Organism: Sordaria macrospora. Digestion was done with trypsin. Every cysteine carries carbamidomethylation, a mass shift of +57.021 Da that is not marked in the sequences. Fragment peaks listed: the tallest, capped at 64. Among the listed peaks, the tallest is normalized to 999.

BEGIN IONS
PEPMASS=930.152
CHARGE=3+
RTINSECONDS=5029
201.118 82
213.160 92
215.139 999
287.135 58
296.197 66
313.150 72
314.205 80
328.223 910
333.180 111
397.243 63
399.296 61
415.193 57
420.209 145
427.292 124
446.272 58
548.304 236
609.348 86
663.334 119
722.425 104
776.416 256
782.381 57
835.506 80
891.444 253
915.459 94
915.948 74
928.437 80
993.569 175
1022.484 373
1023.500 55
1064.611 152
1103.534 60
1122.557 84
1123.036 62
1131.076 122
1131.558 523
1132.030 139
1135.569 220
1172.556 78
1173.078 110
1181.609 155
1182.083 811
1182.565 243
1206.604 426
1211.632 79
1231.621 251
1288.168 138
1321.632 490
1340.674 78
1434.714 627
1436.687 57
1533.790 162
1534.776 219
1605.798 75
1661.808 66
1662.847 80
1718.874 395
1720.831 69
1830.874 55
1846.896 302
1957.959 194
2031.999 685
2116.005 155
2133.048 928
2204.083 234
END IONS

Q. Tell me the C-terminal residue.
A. Lysine, K.

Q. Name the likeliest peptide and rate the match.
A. TILVTGATGQQGGAVIDALMDLDKSGEK (almost certain)

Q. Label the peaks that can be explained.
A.
y3	333.180
y4	420.209
y5	548.304
y6	663.334
y7	776.416
y8	891.444
y9	1022.484
y10	1135.569
y11	1206.604
y12	1321.632
y13	1434.714
y14	1533.790
y17	1718.874
y20	2031.999
y21	2133.048
y22	2204.083
b2	215.139
b3	328.223
b4	427.292
y18-NH3 2+	915.459
y19-NH3	1957.959
y21-NH3	2116.005
y24-NH3 2+	1173.078
a4	399.296
internal LV	213.160
internal TGQ	287.135
internal LVT-H2O	296.197
internal LVT	314.205
internal TGQQ	415.193
Probable second peptide in the scan: FGGEEEM[Oxidation]AGTILYLASR (2+, m/z 930.45): y4 446.272, y6 722.425, y7 835.506, y9 993.569, y10 1064.611